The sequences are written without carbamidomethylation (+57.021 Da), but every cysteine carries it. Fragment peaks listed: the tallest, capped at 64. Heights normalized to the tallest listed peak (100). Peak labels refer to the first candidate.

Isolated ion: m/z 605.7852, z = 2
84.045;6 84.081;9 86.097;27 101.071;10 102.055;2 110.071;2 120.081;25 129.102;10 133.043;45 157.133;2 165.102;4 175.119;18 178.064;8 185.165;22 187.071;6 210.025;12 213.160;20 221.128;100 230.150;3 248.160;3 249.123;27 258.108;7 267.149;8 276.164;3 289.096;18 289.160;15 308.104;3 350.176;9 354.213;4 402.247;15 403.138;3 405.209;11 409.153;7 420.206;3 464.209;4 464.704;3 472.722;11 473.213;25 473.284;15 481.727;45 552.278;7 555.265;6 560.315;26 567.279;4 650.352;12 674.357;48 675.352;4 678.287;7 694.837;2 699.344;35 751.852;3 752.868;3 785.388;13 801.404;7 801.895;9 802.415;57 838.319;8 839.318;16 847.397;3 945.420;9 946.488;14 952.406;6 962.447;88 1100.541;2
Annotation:
84.045	imm(Q-NH3)
86.097	imm(L/I)
101.071	imm(Q)
120.081	imm(F)
133.043	imm(C(cam))
175.119	y1
221.128	a2
249.123	b2
289.096	int CQ
289.160	y2
308.104	int FC
402.247	y3
403.138	int CQN
409.153	b3
472.722	y8-H2O 2+
473.213	y8-NH3 2+
473.284	y4
481.727	y8 2+
555.265	y9 2+
560.315	y5
674.357	y6
785.388	y7-NH3
802.415	y7
945.420	y8-NH3
962.447	y8
Ranked matches:
- TFCQNSALNR 99%
PTMs: only the fixed ones; Chemical formula: C49H79N17O17S; Calculated monoisotopic mass: 1209.5561 Da; Mass error: -0.2 ppm; Share of listed intensity explained: 69%; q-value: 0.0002; Source protein: Zinc finger protein 12 (ZNF12, P17014); Position in protein: 585-594; Observed mass: 1209.556 Da

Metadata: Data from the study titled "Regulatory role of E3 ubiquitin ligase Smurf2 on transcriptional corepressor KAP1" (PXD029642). The sample comes from Homo sapiens. Sample details: strain: HEK293T; material: cells; genotype: FLAG-KAP1 overexpression. Protease for the digest: trypsin. Fragmentation was carried out by HCD, with Q Exactive as the instrument.